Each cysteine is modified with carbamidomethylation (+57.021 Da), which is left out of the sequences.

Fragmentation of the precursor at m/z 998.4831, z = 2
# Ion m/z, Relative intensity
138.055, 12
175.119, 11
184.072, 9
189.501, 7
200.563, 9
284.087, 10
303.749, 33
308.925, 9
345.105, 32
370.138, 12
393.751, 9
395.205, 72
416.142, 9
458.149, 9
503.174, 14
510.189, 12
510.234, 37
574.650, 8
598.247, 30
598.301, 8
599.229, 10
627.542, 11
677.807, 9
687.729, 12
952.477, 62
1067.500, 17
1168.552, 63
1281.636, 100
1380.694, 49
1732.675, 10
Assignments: 175.119 [y1 +R], 395.205 [y3 +YG], 510.234 [y4 +D], 952.477 [y8], 1067.500 [y9 +D], 1168.552 [y10 +T], 1281.636 [y11 +I], 1380.694 [y12 +V], 345.105 [b3 +DND], 416.142 [b4 +A], 503.174 [b5 +S], 598.247 [b6-H2O], 599.229 [b6-NH3]
Best match: DNDASLVITDLTLDDYGR
Probability correct: 0.99
Formula: C84H134N22O34; Calculated mass: 1994.9433 Da; Mass error: +4.2 ppm; Share of listed intensity explained: 73%; Backbone bonds with an ion: 11 of 17; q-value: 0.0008; From protein: Hyaluronan and proteoglycan link protein 1 (HAPLN1, Q28381); Position in protein: 119-136

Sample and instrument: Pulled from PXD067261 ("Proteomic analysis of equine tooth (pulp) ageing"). This sample is of Equus caballus origin. The sample: material: dental pulp of cheek tooth; extract: guanidine hydrochloride extract. Proteins were subjected to digestion with trypsin. Data acquired on Q Exactive HF.